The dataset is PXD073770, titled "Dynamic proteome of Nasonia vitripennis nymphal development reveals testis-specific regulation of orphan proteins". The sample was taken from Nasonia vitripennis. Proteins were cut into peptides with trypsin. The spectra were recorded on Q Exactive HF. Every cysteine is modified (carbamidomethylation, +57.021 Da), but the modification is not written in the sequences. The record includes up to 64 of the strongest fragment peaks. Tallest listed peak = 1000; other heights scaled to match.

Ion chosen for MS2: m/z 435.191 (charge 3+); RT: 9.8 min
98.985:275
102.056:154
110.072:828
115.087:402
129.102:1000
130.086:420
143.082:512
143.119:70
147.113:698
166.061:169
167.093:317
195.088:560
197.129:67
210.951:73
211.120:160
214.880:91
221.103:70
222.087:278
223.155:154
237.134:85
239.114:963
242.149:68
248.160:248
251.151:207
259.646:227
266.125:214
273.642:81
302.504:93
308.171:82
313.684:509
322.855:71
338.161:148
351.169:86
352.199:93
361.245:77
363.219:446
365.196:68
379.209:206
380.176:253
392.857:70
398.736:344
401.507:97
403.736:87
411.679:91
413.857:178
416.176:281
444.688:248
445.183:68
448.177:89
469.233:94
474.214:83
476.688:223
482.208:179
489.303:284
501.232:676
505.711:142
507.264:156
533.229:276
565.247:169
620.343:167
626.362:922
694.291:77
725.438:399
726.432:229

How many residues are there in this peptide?
A total of 11 residues.

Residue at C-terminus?
Lysine, i.e. K.

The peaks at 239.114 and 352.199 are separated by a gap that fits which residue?
The spacing of 113.085 matches leucine or isoleucine (L/I), whose residue mass is 113.084.

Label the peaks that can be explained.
[(102.056, "imm E"), (110.072, "imm H"), (129.102, "y1-H2O"), (130.086, "y1-NH3"), (147.113, "y1"), (211.120, "a2"), (221.103, "b2-H2O"), (239.114, "b2"), (273.642, "b5++"), (308.171, "internal-HLG"), (338.161, "b6++"), (351.169, "y3"), (352.199, "b3"), (401.507, "y10+++"), (411.679, "b7++"), (413.857, "precursor-CH4SO+++"), (416.176, "y7-CH4SO++"), (444.688, "y8-CH4SO++"), (448.177, "y7++"), (476.688, "y8++"), (482.208, "y4"), (501.232, "y9-CH4SO++"), (505.711, "b9++"), (533.229, "y9++"), (565.247, "y5-CH4SO"), (694.291, "y6-CH4SO")]

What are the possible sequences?
1. THLGHEM[Oxidation]MGM[Oxidation]K (95%)